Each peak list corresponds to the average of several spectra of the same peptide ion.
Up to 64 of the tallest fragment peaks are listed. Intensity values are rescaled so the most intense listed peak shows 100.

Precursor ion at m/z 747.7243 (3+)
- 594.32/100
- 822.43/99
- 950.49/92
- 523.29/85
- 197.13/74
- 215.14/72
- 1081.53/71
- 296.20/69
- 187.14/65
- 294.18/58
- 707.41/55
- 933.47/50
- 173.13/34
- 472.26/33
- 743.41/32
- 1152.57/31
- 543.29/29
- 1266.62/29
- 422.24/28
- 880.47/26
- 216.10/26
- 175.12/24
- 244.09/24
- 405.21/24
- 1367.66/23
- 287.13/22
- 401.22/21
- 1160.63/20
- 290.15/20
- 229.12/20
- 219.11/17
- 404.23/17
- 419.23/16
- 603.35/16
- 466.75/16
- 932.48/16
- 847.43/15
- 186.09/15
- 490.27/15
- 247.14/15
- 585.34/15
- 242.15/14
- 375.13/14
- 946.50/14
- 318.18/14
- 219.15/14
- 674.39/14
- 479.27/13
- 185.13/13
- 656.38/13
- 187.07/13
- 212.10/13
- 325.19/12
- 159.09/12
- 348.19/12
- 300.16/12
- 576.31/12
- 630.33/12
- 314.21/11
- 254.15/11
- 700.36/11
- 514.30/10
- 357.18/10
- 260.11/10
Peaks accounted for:
y2	294.18
y3	422.24
y4	523.29
y5	594.32
y6	707.41
y7	822.43
y8	950.49
y9	1081.53
y10	1152.57
y11	1266.62
y12	1367.66
b2	215.14
b3	314.21
b6	603.35
b7	674.39
b12	1160.63
y3-H2O	404.23
y3-NH3	405.21
y5-H2O	576.31
y8-H2O	932.48
y8-NH3	933.47
y8-H2O 2+	466.75
b2-H2O	197.13
b3-H2O	296.20
b5-H2O	514.30
b6-H2O	585.34
b7-H2O	656.38
b8-H2O	743.41
a2	187.14
int. IA	185.13
int. NA	186.09
int. TN	216.10
int. FA	219.11
int. VF-CO	219.15
int. DI	229.12
int. QD	244.09
int. VF	247.14
int. MQ	260.11
int. TNA	287.13
int. FAA	290.15
int. DIA	300.16
int. VFA	318.18
int. TVF	348.19
int. QDI	357.18
int. MQD	375.13
int. TVFA	419.23
Suggested sequence: ITVFAAASLTNAMQDIATQFK, probability 99%
Mods: none; Matched intensity: 82%; Cleavages seen: 15 of 20; Protein's organism: Escherichia coli; Stretches of unproven order: I1-T2, F4-A6, S8-L9, F20-K21

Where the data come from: The sample was obtained from Escherichia coli. These are HCD spectra.